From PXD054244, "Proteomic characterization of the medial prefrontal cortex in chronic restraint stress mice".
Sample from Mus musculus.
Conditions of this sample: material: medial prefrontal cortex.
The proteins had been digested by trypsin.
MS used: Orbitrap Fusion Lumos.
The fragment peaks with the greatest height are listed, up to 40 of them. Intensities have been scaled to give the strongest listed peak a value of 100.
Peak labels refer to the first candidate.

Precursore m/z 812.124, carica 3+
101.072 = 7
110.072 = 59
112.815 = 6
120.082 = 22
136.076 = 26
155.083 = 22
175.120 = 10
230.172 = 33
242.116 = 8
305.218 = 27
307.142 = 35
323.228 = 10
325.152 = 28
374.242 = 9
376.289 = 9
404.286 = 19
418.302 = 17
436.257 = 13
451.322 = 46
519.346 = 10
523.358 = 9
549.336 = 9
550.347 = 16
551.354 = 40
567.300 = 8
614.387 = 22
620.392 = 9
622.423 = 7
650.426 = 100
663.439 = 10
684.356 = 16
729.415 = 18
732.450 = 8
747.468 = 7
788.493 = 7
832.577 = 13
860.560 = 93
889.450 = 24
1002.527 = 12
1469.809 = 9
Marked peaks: 451.322 -> y1, 614.387 -> y2, 729.415 -> y3, 889.450 -> y4, 1002.527 -> y5, 404.286 -> b1, 551.354 -> b2, 650.426 -> b3, 747.468 -> b4, 860.560 -> b5, 376.289 -> a1, 523.358 -> a2, 622.423 -> a3, 155.083 -> PG internal, 242.116 -> PGS internal, 120.082 -> immonium F, 136.076 -> immonium Y, 305.218 -> intact tag
Peptide: (tmtpro)-VFVPLPGSTVMLC(cam)DYK(tmtpro)
Reliability: 0.99
Mods: a TMTpro tag on the N-terminus, carbamidomethylation on C13 and a TMTpro tag on K16 | Elemental formula: C100[13C]14H182N20[15N]4O29S2 | Intensity explained: 60% | Cleavages seen: 10 of 15 | From protein: Protein odr-4 homolog (Odr4, Q4PJX1) | Species: Mus musculus | Order taken from the database: P6-M11